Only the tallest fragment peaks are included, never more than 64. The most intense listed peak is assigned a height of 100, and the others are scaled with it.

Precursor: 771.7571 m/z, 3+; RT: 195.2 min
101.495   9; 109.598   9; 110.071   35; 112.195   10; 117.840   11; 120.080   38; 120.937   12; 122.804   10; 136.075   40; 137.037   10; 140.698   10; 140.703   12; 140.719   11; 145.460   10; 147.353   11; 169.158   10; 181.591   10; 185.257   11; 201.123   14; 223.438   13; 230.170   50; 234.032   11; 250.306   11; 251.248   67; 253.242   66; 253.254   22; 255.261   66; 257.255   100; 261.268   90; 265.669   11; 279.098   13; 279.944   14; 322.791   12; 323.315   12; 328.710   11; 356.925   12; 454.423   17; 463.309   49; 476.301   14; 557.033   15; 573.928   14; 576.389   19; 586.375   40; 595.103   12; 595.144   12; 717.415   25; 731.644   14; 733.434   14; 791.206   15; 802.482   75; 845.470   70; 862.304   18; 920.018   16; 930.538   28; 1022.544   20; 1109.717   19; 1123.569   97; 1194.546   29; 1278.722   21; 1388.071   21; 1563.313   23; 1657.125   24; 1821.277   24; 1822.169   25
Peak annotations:
120.080,imm F
136.075,imm Y
230.170,tag ion
463.309,y2
576.389,y3
586.375,b4
717.415,b5
802.482,y5
845.470,b7
930.538,y6
1123.569,b9
Candidates:
1. (tmt)-LATAMAGYDLFQPEISK(tmt): 0.99
PTMs: a TMT 6/10/11-plex tag on the N-terminus and a TMT 6/10/11-plex tag on K17 | Elemental formula: C100[13C]8H171N21[15N]2O30S | Intensity explained: 32% | Protein match: Dynein axonemal heavy chain 7 (MGAL_10B016039, A0A8B6FCI2) | Position in protein: 2335-2351 | Species: Mytilus galloprovincialis

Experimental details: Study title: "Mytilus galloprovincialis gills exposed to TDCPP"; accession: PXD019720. Species of origin: Mytilus galloprovincialis. Experimental condition: run type: fraction series; material: gills; mixed conditions: control, solvent control (acetone) and TDCPP 10 µg/L at 7 and 28 days; extract: high pH reversed-phase peptide fraction; fraction: fraction 6. Protease used: trypsin. Instrument for these spectra: LTQ Orbitrap Elite.